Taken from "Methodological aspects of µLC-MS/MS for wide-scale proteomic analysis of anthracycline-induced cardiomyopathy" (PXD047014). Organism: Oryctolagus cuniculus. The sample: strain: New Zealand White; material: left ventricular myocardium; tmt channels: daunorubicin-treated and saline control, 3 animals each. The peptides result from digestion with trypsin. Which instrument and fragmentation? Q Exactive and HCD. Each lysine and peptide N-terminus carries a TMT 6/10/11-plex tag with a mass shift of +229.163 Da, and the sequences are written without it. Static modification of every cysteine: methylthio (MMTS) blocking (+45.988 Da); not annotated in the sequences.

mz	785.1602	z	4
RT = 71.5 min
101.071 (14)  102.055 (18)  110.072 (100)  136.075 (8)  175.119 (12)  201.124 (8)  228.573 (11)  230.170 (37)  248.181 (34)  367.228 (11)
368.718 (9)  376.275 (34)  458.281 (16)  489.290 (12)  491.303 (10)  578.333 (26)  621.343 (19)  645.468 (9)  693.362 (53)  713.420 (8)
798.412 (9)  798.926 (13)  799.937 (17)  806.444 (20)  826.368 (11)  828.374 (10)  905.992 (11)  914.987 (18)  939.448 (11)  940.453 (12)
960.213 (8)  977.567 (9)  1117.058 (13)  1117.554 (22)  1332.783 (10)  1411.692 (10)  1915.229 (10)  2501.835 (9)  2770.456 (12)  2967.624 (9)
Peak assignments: y1 +K = 376.275; y2 +D = 491.303; y3 +S = 578.333; y4 +D = 693.362; y5 +I = 806.444; b1 +H = 367.228; b4^2 +QLQ = 368.718; b6 +LQ = 977.567; b6^2 = 489.290; b9 +LLE = 1332.783; b11^2 +HE = 799.937; b13^2 +TE = 914.987; b17^2 = 1117.058; b13-18^2 = 905.992; imm. Q = 101.071; imm. E = 102.055; imm. H = 110.072; tag ion = 230.170; b17^2 13C = 1117.554
Proposed peptide: HQLQLQLLEHETEMSGEVIDSDK
Certainty: confident
Modifications: only the fixed ones
Molecular formula: C129[13C]8H223N33[15N]2O46S
Species: Oryctolagus cuniculus
Neutral mass: 3136.612 Da
Order not fixed by the main ion series: Q2-Q4, L5-Q6, L7-E9, H10-E11, T12-E13, M14-E17